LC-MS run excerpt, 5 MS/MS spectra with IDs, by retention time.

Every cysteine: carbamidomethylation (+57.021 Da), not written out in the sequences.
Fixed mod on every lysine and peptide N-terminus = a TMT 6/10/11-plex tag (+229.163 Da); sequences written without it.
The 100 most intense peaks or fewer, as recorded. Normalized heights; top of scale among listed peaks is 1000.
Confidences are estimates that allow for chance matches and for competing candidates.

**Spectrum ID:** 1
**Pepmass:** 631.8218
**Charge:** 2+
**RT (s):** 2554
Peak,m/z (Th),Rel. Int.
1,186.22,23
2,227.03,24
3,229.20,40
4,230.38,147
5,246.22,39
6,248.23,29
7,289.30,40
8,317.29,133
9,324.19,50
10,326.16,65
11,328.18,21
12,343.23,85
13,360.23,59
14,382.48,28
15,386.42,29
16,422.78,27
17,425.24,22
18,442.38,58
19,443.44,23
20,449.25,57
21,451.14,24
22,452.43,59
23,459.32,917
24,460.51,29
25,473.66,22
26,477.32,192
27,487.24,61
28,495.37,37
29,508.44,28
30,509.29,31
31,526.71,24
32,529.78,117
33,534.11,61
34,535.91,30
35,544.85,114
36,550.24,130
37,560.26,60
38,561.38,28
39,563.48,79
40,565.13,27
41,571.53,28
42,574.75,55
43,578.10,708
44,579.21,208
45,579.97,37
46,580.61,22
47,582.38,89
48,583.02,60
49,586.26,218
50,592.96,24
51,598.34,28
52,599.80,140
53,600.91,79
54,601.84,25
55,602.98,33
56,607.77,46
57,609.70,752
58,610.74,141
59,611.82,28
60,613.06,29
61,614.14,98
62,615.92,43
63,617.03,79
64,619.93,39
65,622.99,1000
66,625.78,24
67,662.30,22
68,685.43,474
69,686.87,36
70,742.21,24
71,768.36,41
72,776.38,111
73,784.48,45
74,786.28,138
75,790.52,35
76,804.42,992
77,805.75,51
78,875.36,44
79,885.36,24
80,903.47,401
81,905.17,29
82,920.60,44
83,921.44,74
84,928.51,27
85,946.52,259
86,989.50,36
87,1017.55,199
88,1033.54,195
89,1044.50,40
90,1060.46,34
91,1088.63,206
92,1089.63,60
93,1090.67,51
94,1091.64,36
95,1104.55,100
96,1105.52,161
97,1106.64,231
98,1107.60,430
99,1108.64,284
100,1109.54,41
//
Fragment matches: 246.22 is y2; 360.23 is y3; 459.32 is y4; 230.38 is y4^2; 685.43 is y6; 946.52 is y8; 317.29 is b1; 477.32 is b2; 804.42 is b5; 903.47 is b6; 1017.55 is b7; 1088.63 is b8; 229.20 is y2-NH3; 928.51 is y8-H2O; 560.26 is b3-H2O; 289.30 is a1; 449.25 is a2; 550.24 is a3; 343.23 is y3-NH3 or y6^2; 786.28 is y7 or b5-H2O; 622.99 is prec-H2O^2; 460.51 is y4 M+1; 561.38 is b3-H2O M+1; 1089.63 is b8 M+1
Call: SCTPEVNAR [firm]
Precursor error: +0.2 ppm; Cleavages seen: 7 of 8; Measured neutral mass: 1261.629 Da

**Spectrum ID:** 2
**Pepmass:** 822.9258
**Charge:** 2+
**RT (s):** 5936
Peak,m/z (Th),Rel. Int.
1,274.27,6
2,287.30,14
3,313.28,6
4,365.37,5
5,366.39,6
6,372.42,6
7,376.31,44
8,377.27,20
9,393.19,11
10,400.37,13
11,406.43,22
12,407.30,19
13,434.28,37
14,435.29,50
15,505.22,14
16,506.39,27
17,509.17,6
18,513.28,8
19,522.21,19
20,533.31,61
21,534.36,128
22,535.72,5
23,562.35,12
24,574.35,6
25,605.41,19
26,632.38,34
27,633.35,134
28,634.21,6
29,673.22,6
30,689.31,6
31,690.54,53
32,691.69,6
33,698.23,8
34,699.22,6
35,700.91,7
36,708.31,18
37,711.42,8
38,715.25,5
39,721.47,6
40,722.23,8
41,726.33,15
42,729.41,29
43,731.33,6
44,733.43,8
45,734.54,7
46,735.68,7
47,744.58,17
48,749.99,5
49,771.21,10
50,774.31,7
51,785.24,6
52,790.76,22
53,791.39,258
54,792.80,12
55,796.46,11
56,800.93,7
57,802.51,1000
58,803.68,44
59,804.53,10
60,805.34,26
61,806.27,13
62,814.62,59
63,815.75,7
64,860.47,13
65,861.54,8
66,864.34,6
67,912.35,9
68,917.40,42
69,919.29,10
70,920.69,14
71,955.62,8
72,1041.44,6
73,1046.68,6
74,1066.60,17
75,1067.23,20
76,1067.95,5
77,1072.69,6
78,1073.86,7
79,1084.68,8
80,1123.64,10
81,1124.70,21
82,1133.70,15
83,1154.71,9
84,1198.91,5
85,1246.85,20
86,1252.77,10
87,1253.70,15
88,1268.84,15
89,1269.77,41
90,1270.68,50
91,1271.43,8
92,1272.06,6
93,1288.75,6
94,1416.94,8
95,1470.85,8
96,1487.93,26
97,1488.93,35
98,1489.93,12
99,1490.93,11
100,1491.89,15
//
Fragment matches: 376.31 is y1; 1269.77 is b8
Call: YEGFWQNDK [good]
Precursor error: +1.3 ppm; Cleavages seen: 1 of 8; Measured neutral mass: 1643.837 Da

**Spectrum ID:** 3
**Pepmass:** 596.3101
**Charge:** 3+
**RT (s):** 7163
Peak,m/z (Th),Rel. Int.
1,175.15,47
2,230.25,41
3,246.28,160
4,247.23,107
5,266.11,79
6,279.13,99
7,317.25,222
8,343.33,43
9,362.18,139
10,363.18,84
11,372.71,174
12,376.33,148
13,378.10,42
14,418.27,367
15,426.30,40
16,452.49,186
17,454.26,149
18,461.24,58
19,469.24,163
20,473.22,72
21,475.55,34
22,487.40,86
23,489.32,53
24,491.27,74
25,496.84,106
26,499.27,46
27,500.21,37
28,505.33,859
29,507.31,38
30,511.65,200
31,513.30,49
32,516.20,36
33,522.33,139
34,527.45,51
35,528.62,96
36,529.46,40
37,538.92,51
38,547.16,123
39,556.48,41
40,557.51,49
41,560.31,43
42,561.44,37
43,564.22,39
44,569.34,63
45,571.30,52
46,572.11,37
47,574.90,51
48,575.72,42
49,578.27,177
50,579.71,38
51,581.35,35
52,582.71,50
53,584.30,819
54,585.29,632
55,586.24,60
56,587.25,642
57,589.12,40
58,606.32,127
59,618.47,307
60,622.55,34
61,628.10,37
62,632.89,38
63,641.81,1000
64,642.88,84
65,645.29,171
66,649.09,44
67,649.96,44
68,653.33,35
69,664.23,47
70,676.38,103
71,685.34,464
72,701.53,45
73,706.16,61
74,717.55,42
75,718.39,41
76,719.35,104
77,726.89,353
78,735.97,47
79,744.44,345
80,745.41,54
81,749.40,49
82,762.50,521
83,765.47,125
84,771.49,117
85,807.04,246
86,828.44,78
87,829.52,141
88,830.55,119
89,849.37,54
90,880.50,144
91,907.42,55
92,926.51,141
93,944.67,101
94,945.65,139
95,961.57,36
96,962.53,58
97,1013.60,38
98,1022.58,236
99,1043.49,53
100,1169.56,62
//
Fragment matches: 175.15 is y1; 246.28 is y2; 317.25 is y3; 418.27 is y4; 505.33 is y5; 618.47 is y6; 765.47 is y7; 880.50 is y8; 1043.49 is y9; 522.33 is y9^2; 645.29 is b4; 744.44 is b5; 372.71 is b5^2; 454.26 is b6^2; 1022.58 is b7; 1169.56 is b8; 641.81 is b9^2; 685.34 is b10^2; 735.97 is b11^2; 771.49 is b12^2; 807.04 is b13^2; 487.40 is y5-H2O; 499.27 is b3-NH3; 676.38 is b10-H2O^2; 726.89 is b11-H2O^2; 762.50 is b12-H2O^2; 745.41 is b5 M+1
Call: TNAEVYDFLSTAAR [firm]
Precursor error: -0.9 ppm; Cleavages seen: 10 of 13; Measured neutral mass: 1785.908 Da

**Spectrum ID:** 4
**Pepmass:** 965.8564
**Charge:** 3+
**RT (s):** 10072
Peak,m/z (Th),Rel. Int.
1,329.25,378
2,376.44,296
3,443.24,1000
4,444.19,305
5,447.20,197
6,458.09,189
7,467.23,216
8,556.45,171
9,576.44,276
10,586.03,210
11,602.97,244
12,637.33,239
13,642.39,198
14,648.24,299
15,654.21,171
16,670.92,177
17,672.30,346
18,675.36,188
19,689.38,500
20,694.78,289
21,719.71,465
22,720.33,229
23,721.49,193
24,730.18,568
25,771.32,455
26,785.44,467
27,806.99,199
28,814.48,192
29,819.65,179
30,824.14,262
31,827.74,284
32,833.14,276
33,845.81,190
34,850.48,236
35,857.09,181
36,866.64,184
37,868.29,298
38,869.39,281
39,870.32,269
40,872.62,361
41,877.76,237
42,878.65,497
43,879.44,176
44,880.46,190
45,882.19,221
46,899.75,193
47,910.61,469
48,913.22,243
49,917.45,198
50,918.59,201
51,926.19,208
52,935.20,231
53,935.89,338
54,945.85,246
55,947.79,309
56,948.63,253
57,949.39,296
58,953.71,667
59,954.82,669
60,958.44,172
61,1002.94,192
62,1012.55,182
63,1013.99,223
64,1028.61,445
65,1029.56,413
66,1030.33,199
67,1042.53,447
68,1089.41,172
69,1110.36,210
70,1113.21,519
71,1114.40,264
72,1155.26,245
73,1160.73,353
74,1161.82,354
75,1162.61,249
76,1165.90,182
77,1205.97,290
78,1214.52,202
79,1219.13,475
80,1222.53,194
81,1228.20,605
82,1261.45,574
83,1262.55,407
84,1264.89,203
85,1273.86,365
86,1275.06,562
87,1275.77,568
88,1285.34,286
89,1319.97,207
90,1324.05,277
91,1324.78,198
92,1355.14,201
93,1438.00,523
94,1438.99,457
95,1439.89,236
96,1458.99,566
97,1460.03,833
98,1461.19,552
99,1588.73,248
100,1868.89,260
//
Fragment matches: 443.24 is y4; 672.30 is y6; 785.44 is y7; 1028.61 is y9; 670.92 is y12^2; 719.71 is y13^2; 689.38 is b4; 1160.73 is b9; 1273.86 is b10; 730.18 is b13^2; 329.25 is y3 or b1; 444.19 is y4 M+1
Call: VTMQPLGGFLGGAPQALGWITQNPGR [good]
Precursor error: +1.6 ppm; Cleavages seen: 9 of 25; Measured neutral mass: 2894.547 Da

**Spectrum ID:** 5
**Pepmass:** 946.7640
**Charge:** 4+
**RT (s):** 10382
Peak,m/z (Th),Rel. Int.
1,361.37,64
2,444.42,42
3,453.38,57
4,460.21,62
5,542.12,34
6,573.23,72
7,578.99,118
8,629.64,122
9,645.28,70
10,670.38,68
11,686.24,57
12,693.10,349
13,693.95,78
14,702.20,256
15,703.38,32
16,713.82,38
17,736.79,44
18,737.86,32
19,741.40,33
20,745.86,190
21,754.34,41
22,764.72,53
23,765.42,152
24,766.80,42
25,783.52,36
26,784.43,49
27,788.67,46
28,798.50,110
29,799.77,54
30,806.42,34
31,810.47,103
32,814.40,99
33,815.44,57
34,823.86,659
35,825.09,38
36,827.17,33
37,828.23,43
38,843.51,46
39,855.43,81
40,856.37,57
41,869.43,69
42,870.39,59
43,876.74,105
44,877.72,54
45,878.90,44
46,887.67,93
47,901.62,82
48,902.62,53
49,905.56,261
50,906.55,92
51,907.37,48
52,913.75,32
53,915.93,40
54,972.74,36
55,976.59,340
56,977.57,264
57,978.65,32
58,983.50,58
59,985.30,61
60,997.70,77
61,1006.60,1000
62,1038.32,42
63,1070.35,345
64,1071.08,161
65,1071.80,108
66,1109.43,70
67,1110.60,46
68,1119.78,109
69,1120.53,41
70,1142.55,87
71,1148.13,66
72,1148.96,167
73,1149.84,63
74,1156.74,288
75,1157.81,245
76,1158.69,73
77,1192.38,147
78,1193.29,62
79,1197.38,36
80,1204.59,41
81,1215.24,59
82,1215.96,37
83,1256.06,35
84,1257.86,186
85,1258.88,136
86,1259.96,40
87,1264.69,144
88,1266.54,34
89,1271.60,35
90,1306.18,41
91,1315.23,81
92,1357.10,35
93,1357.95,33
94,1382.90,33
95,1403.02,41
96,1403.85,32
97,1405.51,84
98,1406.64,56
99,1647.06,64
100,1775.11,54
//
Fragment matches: 361.37 is y2; 460.21 is y3; 814.40 is y7; 901.62 is y8; 972.74 is y9; 1156.74 is y11; 578.99 is y11^2; 1257.86 is y12; 629.64 is y12^2; 1070.35 is y21^2; 1119.78 is y22^2; 1148.13 is y23^2; 806.42 is b6; 905.56 is b7; 976.59 is b8; 1403.02 is b12; 702.20 is b12^2; 823.86 is b15^2; 887.67 is b7-H2O or b16^2; 815.44 is y7 M+1; 902.62 is y8 M+1; 906.55 is b7 M+1; 977.57 is b8 M+1; 1157.81 is y11 M+1; 1258.88 is y12 M+1; 1403.85 is b12 M+1
Call: GLFGTTVAPDTLSGVQPMAGGQLVTPSASGALLVWR [firm]
Precursor error: +1.0 ppm; Cleavages seen: 14 of 35; Measured neutral mass: 3783.027 Da

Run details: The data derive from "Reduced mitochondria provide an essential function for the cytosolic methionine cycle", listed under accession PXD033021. The material is from Paratrimastix pyriformis. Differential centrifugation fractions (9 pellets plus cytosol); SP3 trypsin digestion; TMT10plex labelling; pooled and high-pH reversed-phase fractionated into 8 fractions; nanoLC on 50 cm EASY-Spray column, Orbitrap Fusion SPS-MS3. Sample details: material: cells; tmt channels: differential centrifugation subcellular fractions (LOPIT). Cleavage enzyme: trypsin. Spectra were acquired by CID fragmentation; the instrument was Orbitrap Fusion. Fragment masses are of low resolution, good to about 0.5 m/z.